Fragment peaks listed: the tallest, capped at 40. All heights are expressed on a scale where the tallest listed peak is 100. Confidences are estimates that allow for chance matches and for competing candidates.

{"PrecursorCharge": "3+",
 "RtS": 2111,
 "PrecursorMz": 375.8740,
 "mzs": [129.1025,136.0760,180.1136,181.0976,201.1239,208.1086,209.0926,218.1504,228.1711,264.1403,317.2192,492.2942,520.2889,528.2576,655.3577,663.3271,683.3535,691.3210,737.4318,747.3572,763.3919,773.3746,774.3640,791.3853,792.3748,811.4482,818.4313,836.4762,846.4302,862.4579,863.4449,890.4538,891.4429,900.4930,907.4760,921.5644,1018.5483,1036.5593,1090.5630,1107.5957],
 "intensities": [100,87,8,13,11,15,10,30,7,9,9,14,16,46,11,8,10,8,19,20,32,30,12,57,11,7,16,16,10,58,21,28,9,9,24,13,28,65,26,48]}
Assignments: 136.08 [imm(Y)]; 1036.56 [b8+]; 791.39 [b6-H2O+]; 528.26 [b4-NH3+]; 218.15 [y2+]; 1018.55 [b8-H2O+]; 890.45 [b7-H2O+]; 737.43 [y6+]; 520.29 [int. RYTV]; 208.11 [b2-H2O+]; 792.37 [b6-NH3+]; 201.12 [y2-NH3+]; 209.09 [b2-NH3+]; 891.44 [b7-NH3+]; 900.49 [y7+]; 317.22 [y3+]; 264.14 [b4-H2O++]; 691.32 [b5-NH3+]; 228.17 [int. VK]
Top hit: QPYRYTVKA
How sure: 99%
Modifications: none
Chemical formula: C52H80N14O14
Calculated mass: 1124.5978 Da
Precursor error: +2.1 ppm
Explained intensity: 49%
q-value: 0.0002
From protein: Integrin beta-4 (ITGB4, P16144)
Residues: 1292-1300
Taxon: Homo sapiens

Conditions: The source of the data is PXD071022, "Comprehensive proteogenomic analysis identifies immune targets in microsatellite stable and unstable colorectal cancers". The sample material stems from Homo sapiens. Conditions of this sample: material: primary tumor tissue (large intestine); clinical group: mucinous adenocarcinoma; extract: HLA class I peptides (W6/32 immunoprecipitation). Protease digestion: not performed. Spectrometer: Orbitrap Ascend.